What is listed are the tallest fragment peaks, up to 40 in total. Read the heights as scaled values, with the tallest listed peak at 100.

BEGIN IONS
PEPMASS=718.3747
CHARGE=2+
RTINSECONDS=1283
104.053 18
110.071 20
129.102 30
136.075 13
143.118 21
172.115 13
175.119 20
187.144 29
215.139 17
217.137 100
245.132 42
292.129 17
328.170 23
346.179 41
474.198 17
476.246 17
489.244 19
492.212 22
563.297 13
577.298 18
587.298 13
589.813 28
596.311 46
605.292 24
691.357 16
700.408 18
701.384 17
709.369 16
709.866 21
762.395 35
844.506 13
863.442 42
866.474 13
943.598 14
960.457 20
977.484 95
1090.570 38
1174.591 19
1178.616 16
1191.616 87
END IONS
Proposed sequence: MITLNTAQEMRK, probability 0.99
Modifications: none | Elemental formula: C59H106N18O19S2 | Matched intensity: 70% | Backbone bonds with an ion: 7 of 11 | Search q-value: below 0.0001 | From protein: N-acylglucosamine 2-epimerase (Amuc_1947, B2UNP4) | Position in protein: 178-189 | Organism: Akkermansia muciniphila | Stretches of unproven order: M1-I2, E9-K12
Peak identities: 104.053: immonium M | 129.102: y1-H2O | 187.144: internal IT-CO | 215.139: internal IT | 217.137: a2 | 245.132: b2 | 328.170: b3-H2O | 346.179: b3 | 489.244: y8²⁺ | 563.297: y4 | 596.311: y10²⁺ | 691.357: y5 | 709.369: p-H2O²⁺ | 709.866: p-NH3²⁺ | 762.395: y6 | 863.442: y7 | 960.457: y8-NH3 | 977.484: y8 | 1090.570: y9 | 1174.591: y10-NH3 | 1191.616: y10

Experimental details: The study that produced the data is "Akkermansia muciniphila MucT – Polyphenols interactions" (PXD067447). The sample originates from Akkermansia muciniphila ATCC BAA-835. Proteins were digested with trypsin. Fragmentation by HCD; spectra measured on Orbitrap Exploris 480.